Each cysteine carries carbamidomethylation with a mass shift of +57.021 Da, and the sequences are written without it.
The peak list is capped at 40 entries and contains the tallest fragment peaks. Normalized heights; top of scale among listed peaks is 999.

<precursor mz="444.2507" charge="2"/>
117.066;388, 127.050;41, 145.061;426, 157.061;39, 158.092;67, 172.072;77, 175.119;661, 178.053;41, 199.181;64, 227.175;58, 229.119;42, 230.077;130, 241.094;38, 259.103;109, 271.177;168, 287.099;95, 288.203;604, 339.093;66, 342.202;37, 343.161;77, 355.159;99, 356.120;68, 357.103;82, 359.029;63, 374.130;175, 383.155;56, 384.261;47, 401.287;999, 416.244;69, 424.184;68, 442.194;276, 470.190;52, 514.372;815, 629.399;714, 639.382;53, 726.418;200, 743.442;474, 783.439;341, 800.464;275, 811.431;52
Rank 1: SGNDLIIR 0.75; or SGNDLILR 0.25
Leucine and isoleucine cannot be told apart here.
Peak annotations (first sequence):
117.066;388 a_2, 127.050;41 b_2-H2O, 145.061;426 b_2, 157.061;39 unassigned, 158.092;67 y_1-NH3, 172.072;77 GN internal, 175.119;661 y_1, 178.053;41 unassigned, 199.181;64 LI-CO internal, 227.175;58 LI internal, 229.119;42 DL internal, 230.077;130 ND internal, 241.094;38 b_3-H2O, 259.103;109 b_3, 271.177;168 y_2-NH3, 287.099;95 GND internal, 288.203;604 y_2, 339.093;66 unassigned, 342.202;37 DLI internal, 343.161;77 NDL internal, 355.159;99 unassigned, 356.120;68 b_4-H2O, 357.103;82 b_4-NH3, 359.029;63 unassigned, 374.130;175 b_4, 383.155;56 unassigned, 384.261;47 y_3-NH3, 401.287;999 y_3, 416.244;69 unassigned, 424.184;68 unassigned, 442.194;276 unassigned, 470.190;52 b_5-NH3, 514.372;815 y_4, 629.399;714 y_5, 639.382;53 unassigned, 726.418;200 y_6-NH3, 743.442;474 y_6, 783.439;341 y_7-NH3, 800.464;275 y_7, 811.431;52 unassigned

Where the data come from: The proteins were cleaved with trypsin. These are HCD spectra acquired on Q Exactive.